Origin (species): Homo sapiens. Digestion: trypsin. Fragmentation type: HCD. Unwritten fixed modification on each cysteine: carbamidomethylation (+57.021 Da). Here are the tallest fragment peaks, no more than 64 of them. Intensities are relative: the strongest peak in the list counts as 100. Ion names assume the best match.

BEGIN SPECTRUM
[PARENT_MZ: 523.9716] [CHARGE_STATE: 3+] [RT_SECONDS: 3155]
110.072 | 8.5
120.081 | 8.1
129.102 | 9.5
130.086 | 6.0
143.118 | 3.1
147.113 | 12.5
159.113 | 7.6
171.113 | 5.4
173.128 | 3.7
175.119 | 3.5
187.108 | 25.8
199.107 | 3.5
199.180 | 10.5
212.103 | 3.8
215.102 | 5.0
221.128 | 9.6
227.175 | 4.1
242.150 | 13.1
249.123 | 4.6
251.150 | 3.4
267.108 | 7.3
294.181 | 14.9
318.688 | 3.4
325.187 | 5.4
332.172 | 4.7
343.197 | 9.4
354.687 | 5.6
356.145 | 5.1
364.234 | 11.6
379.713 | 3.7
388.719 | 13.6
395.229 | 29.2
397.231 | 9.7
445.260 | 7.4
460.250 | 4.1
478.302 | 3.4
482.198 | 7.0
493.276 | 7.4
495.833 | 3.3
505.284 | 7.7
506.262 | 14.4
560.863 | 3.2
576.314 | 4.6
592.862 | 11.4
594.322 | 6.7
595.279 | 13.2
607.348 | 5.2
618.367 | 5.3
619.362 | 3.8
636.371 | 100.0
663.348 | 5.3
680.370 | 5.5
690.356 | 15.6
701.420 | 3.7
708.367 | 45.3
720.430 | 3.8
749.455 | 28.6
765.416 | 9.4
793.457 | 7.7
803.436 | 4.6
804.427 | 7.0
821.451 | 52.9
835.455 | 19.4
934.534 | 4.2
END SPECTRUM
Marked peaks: 110.072 -> H immonium, 120.081 -> F immonium, 129.102 -> y1-H2O, 130.086 -> y1-NH3, 147.113 -> y1, 199.180 -> a2, 221.128 -> int. TF-CO, 227.175 -> b2, 242.150 -> int. LQ, 249.123 -> int. TF, 251.150 -> int. IH, 267.108 -> int. HQ(deam), 294.181 -> y2, 318.688 -> y5++, 325.187 -> int. LQT-H2O, 343.197 -> int. LQT, 354.687 -> b6++, 364.234 -> b3, 395.229 -> y3, 482.198 -> int. HQ(deam)TN, 493.276 -> b4, 506.262 -> y4-NH3, 576.314 -> b5-H2O, 594.322 -> b5, 636.371 -> y5, 680.370 -> a6, 690.356 -> b6-H2O, 708.367 -> b6, 749.455 -> y6, 793.457 -> a7, 803.436 -> b7-H2O, 804.427 -> b7-NH3, 821.451 -> b7, 934.534 -> b8
Suggested sequence: LIHQ(deam)TNLILQTFK
Confidence in the match: 99%
Protein match: Programmed cell death protein 10 (PDCD10, Q9BUL8) | Species: Homo sapiens | Measured neutral mass: 1568.893 Da